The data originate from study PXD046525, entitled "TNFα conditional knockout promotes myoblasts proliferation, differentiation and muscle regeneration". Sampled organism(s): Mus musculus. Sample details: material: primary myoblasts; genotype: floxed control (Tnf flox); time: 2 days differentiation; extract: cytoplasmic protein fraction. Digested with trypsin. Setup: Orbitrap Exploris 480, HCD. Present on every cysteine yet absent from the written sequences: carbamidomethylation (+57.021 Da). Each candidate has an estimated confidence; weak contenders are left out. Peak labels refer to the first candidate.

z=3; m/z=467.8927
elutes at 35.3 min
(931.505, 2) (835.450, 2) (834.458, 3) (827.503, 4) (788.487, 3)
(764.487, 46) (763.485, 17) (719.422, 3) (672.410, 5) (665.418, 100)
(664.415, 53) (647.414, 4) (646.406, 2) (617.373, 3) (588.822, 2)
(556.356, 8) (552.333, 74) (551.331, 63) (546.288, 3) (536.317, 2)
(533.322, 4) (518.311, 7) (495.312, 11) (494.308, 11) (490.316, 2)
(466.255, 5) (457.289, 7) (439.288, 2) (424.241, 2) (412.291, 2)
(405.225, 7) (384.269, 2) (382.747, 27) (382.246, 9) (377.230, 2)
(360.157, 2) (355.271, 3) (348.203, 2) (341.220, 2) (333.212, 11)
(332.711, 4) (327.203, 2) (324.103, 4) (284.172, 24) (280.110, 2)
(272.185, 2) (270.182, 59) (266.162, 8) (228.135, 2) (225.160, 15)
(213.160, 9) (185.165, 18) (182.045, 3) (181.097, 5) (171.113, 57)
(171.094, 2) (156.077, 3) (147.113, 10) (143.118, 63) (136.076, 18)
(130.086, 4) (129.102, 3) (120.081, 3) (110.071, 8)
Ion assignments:
| m/z | ion |
|---|---|
| 147.11 | y1 +K |
| 457.29 | y4 +GRP |
| 556.36 | y5 +V |
| 719.42 | y6 +Y |
| 834.46 | y7 +N(deam) |
| 931.51 | y8 +P |
| 466.26 | y8++ |
| 324.10 | b2 +YC |
| 129.10 | y1-H2O |
| 130.09 | y1-NH3 |
| 120.08 | immonium F |
| 136.08 | immonium Y |
ID: YCFPN(deam)YVGRPK
Estimated confidence: 90%
PTMs: deamidation on N5
Formula: C65H92N16O17S
Calculated mass: 1400.6547 Da
Explained intensity: 8%
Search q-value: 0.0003
Measured neutral mass: 1400.656 Da
Stretches of unproven order: Y1-C2, G8-P10